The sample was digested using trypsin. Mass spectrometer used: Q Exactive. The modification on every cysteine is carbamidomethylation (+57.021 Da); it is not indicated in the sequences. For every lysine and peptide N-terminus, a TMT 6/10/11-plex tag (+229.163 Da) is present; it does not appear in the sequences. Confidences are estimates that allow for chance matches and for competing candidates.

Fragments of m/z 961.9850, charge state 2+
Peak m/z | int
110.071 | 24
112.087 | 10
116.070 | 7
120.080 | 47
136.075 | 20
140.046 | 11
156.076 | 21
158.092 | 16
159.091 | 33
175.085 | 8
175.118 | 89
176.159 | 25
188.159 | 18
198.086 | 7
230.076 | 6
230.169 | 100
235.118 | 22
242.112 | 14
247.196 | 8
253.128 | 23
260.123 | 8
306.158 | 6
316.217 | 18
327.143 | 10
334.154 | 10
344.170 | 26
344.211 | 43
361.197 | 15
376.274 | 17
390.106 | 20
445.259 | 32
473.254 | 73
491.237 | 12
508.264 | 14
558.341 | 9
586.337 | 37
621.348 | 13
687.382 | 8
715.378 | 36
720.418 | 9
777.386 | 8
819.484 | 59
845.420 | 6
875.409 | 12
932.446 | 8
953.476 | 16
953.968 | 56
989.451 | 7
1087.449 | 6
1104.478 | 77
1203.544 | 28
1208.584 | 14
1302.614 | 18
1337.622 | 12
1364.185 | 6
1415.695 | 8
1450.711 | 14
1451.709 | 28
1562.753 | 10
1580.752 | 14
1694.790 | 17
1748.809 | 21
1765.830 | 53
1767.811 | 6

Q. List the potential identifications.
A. NELECNDVVLFWR
Conf.: very high, 99%

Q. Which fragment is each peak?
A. 112.09: R-NH3 immonium, 120.08: F immonium, 158.09: y1-NH3, 159.09: W immonium, 175.12: y1, 230.08: internal ND, 230.17: whole tag, 306.16: internal FW-CO, 316.22: a1, 334.15: internal FW, 344.17: y2-NH3, 344.21: b1, 361.20: y2, 390.11: internal CND, 445.26: a2, 473.25: b2, 491.24: y3-NH3, 508.26: y3, 558.34: a3, 586.34: b3, 621.35: y4, 687.38: a4, 715.38: b4, 720.42: y5, 819.48: y6, 875.41: b5, 953.48: precursor-NH3++, 989.45: b6, 1087.45: b7-NH3, 1104.48: b7, 1203.54: b8, 1208.58: y9, 1302.61: b9, 1337.62: y10, 1415.70: b10, 1450.71: y11, 1562.75: b11